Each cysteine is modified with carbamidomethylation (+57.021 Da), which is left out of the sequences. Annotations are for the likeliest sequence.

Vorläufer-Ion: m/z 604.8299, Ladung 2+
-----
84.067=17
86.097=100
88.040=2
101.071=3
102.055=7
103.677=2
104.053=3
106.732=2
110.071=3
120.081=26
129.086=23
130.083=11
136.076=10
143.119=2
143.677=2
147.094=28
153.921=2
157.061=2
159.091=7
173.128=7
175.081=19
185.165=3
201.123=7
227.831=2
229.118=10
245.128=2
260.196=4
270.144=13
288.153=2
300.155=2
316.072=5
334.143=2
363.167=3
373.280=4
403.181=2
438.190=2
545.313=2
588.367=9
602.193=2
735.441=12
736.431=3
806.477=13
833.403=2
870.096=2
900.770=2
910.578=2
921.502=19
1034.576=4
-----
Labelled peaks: 260.196 y2, 373.280 y3, 588.367 y5, 735.441 y6, 806.477 y7, 921.502 y8, 1034.576 y9, 288.153 b3, 403.181 b4, 157.061 b2-H2O, 270.144 b3-H2O, 173.128 int. SL-CO, 201.123 int. SL, 229.118 int. LD, 300.155 int. LDA, 363.167 int. FSQ, 86.097 L/I immonium, 88.040 D immonium, 101.071 Q immonium, 120.081 F immonium
ID: SSLDAFSQILK (50%); or SSLDAFSQIIK (50%)
These differ only by I and L, which have the same mass.
Neutral mass: 1207.645 Da

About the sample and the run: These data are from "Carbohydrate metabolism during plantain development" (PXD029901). Source organism: Musa AAB Group. Recorded for this sample: material: fruit pulp; extract: phenol extraction, ammonium acetate precipitation, tryptic digest. Protein cleavage by trypsin. Instrument used: Q Exactive.